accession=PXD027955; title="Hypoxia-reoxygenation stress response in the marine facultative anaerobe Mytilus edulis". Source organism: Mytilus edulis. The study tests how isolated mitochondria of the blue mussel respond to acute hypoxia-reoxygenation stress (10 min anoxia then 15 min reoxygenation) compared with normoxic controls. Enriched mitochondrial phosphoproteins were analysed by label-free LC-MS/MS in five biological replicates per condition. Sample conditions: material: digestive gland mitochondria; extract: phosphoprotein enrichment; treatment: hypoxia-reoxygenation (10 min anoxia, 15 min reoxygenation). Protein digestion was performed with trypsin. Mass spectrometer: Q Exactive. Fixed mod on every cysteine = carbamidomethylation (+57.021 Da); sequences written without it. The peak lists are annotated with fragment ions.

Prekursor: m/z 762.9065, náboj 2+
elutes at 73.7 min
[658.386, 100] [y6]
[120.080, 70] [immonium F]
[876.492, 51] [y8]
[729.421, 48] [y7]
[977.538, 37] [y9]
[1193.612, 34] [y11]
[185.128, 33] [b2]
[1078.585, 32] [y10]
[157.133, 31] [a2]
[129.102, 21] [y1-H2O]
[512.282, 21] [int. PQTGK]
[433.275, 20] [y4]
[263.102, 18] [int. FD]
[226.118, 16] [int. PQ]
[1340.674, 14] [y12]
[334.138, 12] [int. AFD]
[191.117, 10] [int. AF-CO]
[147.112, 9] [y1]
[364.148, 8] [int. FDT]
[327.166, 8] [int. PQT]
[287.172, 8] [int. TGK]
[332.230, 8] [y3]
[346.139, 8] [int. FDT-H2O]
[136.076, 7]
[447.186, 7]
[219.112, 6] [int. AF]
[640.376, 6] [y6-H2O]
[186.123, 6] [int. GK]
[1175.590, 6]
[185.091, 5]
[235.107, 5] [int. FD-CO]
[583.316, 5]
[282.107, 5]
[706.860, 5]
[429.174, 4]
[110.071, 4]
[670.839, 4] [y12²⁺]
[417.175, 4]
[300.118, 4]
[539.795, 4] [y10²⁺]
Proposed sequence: LAFDTTFAPQTGKK
Confidence in the match: 0.99
Modifications: none
Molecular formula: C70H109N17O21
Calculated monoisotopic mass: 1523.7984 Da
Intensity explained: 92%
Bonds covered: 10 of 13
Protein match: VDAC2 (MEDL_32492, A0A8S3SPQ5)
Residues: 135-148
Taxon: Mytilus edulis